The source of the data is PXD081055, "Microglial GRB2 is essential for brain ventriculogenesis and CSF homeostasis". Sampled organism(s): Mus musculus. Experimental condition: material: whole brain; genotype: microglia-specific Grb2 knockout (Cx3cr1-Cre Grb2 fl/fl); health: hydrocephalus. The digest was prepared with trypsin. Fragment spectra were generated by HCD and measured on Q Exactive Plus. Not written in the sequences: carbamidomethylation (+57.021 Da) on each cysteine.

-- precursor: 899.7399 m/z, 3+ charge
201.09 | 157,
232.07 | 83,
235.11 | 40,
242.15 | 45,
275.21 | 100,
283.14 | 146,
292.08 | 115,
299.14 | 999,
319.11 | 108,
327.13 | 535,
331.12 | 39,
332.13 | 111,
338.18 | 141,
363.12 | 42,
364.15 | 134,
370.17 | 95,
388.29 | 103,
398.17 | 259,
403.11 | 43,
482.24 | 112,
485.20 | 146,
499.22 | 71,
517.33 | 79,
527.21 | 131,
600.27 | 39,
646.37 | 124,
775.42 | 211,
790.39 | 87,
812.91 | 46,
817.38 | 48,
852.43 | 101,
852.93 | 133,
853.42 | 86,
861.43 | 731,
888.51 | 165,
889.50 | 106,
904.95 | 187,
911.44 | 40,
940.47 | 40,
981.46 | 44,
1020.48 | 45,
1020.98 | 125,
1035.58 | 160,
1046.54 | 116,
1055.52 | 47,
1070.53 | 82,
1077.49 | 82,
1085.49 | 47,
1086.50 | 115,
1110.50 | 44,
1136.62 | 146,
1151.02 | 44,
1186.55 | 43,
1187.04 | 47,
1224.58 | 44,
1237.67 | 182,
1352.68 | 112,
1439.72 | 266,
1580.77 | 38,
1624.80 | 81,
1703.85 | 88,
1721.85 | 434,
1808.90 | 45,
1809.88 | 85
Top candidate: YYAEMCASPGQSDTTFLEEELKK, very strong
Calculated mass: 2696.1986 Da
Precursor error: -0.3 ppm
Backbone bonds with an ion: 18 of 22
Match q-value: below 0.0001
Protein match: Glucose 1,6-bisphosphate synthase (Pgm2l1, Q8CAA7)
Taxon: Mus musculus
Observed mass: 2696.198 Da
Residues the ladder does not order: G10-Q11, F16-L17
Fragment matches: 299.14 (a2), 861.43 (y15^2), 327.13 (b2), 1721.85 (y15), 1439.72 (y12), 398.17 (b3), 775.42 (y6), 904.95 (y16^2), 1237.67 (y10), 1035.58 (y8), 201.09 (internal AE), 485.20 (internal PGQSD), 283.14 (internal PGQ), 1136.62 (y9), 364.15 (internal YAE), 852.93 (y15-H2O^2 M+1), 527.21 (b4), 646.37 (y5), 292.08 (internal MC), 1352.68 (y11), 332.13 (internal AEM), 319.11 (internal CAS), 388.29 (y3), 852.43 (y15-H2O^2), 275.21 (y2), 370.17 (a3), 1703.85 (y15-H2O), 232.07 (internal CA), 1077.49 (y19-NH3^2), 1624.80 (y14), 517.33 (y4), 499.22 (a4), 812.91 (y14^2), 1808.90 (y16), 1020.48 (y18^2), 363.12 (internal MCA), 940.47 (y17^2), 235.11 (internal YA), 331.12 (internal QSD)